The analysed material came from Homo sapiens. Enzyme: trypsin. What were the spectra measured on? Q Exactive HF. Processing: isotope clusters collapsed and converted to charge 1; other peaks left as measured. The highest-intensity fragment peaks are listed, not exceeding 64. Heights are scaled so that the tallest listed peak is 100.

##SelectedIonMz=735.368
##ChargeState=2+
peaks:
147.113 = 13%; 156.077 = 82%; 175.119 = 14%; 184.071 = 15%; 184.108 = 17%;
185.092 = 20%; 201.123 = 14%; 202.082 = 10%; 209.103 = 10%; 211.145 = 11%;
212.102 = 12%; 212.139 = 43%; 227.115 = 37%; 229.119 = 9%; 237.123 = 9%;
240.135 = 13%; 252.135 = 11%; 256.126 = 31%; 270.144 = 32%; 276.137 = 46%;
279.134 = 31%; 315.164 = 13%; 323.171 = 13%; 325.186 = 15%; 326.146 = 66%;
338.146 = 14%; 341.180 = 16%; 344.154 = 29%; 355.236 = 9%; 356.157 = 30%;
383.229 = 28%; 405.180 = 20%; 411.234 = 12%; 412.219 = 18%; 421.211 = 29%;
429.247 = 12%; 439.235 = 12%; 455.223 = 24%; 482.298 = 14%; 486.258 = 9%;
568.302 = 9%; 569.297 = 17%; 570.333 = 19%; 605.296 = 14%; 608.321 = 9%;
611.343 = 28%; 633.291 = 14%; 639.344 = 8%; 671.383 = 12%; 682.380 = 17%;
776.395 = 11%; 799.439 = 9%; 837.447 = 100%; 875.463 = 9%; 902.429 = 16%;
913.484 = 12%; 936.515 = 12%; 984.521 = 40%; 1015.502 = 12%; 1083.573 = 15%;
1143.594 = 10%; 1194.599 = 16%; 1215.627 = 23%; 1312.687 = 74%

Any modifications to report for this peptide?
Yes. Mods: oxidation on M1.

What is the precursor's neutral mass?
Taking the proton mass 1.00728 off the m/z and then multiplying by 2 gives 1468.721 Da.

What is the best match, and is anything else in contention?
1. M[Oxidation]KEEVPTALVEAH 0.99

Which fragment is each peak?
y1 at 156.08, y2-H2O at 209.10, b2-CH4SO at 212.14, y2 at 227.12, int(PTA-H2O) at 252.14, int(PTA) at 270.14, b2 at 276.14, y3-H2O at 338.15, b3-CH4SO at 341.18, y3 at 356.16, int(PTAL) at 383.23, b3 at 405.18, y4 at 455.22, int(PTALV) at 482.30, int(KEEV) at 486.26, b5-CH4SO at 569.30, a5 at 605.30, int(PTALVE) at 611.34, b5 at 633.29, y6 at 639.34, y8 at 837.45, b8 at 902.43, y9 at 936.52, y11 at 1194.60

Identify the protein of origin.
SWI/SNF complex subunit SMARCC2 (SMARCC2, Q8TAQ2), residues 703 to 715.

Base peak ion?
At m/z 837.447 the ion is y8, which denotes the last 8 residues (PTALVEAH), charge 1+.